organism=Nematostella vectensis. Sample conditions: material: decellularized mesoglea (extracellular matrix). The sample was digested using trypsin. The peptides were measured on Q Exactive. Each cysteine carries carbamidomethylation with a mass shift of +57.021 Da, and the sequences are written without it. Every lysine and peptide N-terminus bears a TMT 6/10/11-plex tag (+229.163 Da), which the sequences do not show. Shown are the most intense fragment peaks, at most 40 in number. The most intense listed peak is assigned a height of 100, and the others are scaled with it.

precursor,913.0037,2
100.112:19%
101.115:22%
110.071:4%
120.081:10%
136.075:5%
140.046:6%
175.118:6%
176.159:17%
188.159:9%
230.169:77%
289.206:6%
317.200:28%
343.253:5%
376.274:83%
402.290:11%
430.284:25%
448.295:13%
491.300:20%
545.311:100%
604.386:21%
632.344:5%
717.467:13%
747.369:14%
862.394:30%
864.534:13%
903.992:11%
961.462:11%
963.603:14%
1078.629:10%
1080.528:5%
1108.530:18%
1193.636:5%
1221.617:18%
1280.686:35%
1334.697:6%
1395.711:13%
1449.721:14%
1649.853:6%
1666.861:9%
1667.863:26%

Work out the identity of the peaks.
120.081 -> imm. F; 230.169 -> intact tag; 289.206 -> a1; 317.200 -> b1; 376.274 -> y1; 402.290 -> a2; 430.284 -> b2; 491.300 -> y2; 545.311 -> b3; 604.386 -> y3; 632.344 -> b4; 717.467 -> y4; 747.369 -> b5; 862.394 -> b6; 864.534 -> y5; 903.992 -> p-18^2+; 961.462 -> b7; 963.603 -> y6; 1078.629 -> y7; 1080.528 -> a8; 1108.530 -> b8; 1221.617 -> b9; 1280.686 -> y9; 1334.697 -> b10; 1395.711 -> y10; 1449.721 -> b11

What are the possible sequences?
SLN(+0.98)SDDVFILDK [99%]

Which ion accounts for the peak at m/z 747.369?
That's b5 at m/z 747.369, in other words the first 5 residues (SLNSD), charge 1+.

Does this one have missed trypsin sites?
The peptide contains none.